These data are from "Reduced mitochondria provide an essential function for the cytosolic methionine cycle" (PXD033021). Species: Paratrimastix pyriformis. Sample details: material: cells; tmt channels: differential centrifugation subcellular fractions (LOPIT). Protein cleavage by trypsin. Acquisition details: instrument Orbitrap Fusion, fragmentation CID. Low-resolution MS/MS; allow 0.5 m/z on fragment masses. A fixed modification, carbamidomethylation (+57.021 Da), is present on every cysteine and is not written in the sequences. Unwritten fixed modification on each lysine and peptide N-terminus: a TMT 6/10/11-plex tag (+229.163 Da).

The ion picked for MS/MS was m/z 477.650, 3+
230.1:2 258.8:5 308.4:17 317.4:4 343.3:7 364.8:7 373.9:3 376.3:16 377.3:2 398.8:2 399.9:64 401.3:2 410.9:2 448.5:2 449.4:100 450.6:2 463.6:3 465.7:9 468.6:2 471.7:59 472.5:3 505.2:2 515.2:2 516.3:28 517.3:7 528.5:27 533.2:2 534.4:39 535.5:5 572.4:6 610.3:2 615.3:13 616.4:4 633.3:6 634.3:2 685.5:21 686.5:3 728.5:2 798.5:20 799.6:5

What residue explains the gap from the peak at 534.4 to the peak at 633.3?
The separation is 98.9, consistent with valine (V) at residue mass 99.1.

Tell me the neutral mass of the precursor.
1429.928 Da. Working: subtract the proton mass 1.00728 from the m/z, then multiply by 3.

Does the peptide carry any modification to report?
No, there is none to report.

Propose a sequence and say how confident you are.
TAVAILVGTK, probability 0.99

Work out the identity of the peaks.
376.3 y(1), 534.4 y(3), 633.3 y(4), 317.4 y(4)++, 373.9 y(5)++, 465.7 y(7)++, 572.4 b(4), 685.5 b(5), 343.3 b(5)++, 798.5 b(6), 399.9 b(6)++, 449.4 b(7)++, 528.5 b(9)++, 516.3 y(3)-H2O, 615.3 y(4)-H2O, 364.8 y(5)-H2O++, 471.7 precursor-H2O+++, 377.3 y(1) iso1, 535.5 y(3) iso1, 634.3 y(4) iso1, 686.5 b(5) iso1, 799.6 b(6) iso1

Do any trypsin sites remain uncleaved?
None present.

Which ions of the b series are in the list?
b4, b5, b6, b7 and b9.

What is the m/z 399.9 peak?
You are looking at b(6)++ at m/z 399.9, which corresponds to the first 6 residues (TAVAIL), charge 2+.

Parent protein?
Septum-promoting GTP-binding protein 1 (PAPYR_1248, A0ABQ8UVF3), residues 111 to 120.